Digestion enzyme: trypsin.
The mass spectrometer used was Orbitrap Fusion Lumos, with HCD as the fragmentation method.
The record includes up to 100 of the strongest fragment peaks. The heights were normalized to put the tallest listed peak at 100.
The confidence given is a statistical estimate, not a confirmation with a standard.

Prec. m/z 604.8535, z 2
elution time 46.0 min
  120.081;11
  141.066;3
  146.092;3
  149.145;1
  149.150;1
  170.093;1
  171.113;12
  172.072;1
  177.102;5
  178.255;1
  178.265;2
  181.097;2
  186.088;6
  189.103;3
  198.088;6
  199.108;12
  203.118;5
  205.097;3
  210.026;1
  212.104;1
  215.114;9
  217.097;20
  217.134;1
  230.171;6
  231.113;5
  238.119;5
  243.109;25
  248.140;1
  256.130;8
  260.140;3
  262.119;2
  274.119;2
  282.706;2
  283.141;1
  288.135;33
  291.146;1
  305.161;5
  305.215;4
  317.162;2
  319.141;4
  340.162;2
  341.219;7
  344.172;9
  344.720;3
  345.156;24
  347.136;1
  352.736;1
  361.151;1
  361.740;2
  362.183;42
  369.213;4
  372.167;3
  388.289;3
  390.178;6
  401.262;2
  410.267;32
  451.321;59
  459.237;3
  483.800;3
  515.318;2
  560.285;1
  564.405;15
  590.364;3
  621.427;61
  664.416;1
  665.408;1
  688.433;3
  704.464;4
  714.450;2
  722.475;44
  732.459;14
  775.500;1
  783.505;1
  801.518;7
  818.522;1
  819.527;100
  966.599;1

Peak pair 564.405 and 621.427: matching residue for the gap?
The match is glycine (G): gap 57.022, residue mass 57.021.

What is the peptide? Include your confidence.
GGAGFPTGLK(tmtpro) 0.99

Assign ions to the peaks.
y5 (819.527), y3 (621.427), y1 (451.321), y4 (722.475), a5 (362.183), y5(2+) (410.267), b4 (243.109), y2 (564.405), int. GL (171.113), int. PT (199.108), imm. F (120.081), a4 (215.114), int. PTG (256.130), y5-H2O (801.518), b3 (186.088), b5 (390.178), int. GF-CO (177.102), int. PTG-H2O (238.119), cleaved tag (305.215), int. PTGL (369.213), y4-H2O (704.464), b5-H2O (372.167), y6(2+) (483.800), int. GF (205.097), y5-H2O(2+) (401.262), int. PT-H2O (181.097), y6 (966.599)